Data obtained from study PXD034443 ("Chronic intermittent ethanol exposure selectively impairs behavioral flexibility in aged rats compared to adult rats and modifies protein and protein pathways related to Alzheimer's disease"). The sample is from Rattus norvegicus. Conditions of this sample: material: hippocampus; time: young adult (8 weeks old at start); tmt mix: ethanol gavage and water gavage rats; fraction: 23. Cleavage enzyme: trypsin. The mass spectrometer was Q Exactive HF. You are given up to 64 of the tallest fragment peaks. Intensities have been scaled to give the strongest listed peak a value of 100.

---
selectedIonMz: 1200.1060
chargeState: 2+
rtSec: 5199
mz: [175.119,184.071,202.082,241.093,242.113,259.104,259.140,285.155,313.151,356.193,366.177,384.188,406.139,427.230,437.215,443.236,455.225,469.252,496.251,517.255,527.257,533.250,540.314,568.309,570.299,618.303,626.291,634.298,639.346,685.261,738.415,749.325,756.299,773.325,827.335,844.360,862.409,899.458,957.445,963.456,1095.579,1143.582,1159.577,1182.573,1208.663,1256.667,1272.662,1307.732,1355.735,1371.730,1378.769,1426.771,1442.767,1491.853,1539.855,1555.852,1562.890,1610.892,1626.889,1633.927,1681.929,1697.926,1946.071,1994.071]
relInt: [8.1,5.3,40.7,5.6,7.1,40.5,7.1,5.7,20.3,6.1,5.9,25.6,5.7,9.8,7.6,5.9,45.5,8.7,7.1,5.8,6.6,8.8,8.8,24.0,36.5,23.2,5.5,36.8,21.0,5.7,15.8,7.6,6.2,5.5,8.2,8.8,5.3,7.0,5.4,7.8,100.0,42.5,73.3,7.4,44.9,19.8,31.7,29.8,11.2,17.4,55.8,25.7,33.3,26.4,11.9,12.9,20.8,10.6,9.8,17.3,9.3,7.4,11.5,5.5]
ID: NSGMPSGAAAIAVLPVTLDTPM[Oxidation]NR
Match confidence: strong
Other possibilities: NSGMPSGAAAIAVLPVTLDTP[Oxidation]MNR (very weak)
The peaks do not settle the modification site.
Modifications: oxidation on M22
Chemical formula: C101H171N29O34S2
Monoisotopic mass: 2398.1985 Da
Precursor mass error: -0.4 ppm
Explained intensity: 73%
Bond coverage: 15 of 23
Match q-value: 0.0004
Taxon: Rattus norvegicus
Observed mass: 2398.197 Da
Residues the ladder does not order: N1-S2, M4-A8, P15-V16, P21-N23
Annotation (top candidate):
- 1095.579: y10-CH4SO
- 1159.577: y10
- 1378.769: y13-CH4SO
- 455.225: int PSGAAA
- 1208.663: y11-CH4SO
- 202.082: b2
- 259.104: b3
- 634.298: y5
- 570.299: y5-CH4SO
- 1442.767: y13
- 1272.662: y11
- 1307.732: y12-CH4SO
- 1491.853: y14-CH4SO
- 384.188: int PSGAA
- 1562.890: y15-CH4SO
- 313.151: int PSGA
- 1371.730: y12
- 1633.927: y16-CH4SO
- 1555.852: y14
- 1946.071: y20-CH4SO
- 1626.889: y15
- 844.360: b10
- 533.250: y4
- 469.252: y4-CH4SO
- 827.335: b10-NH3
- 175.119: y1
- 963.456: y8
- 749.325: y6
- 1697.926: y16
- 242.113: int PSG
- 899.458: y8-CH4SO
- 756.299: b9-NH3
- 685.261: b8-NH3
- 241.093: b3-H2O
- 773.325: b9
- 957.445: b11
- 862.409: y7
- 184.071: b2-H2O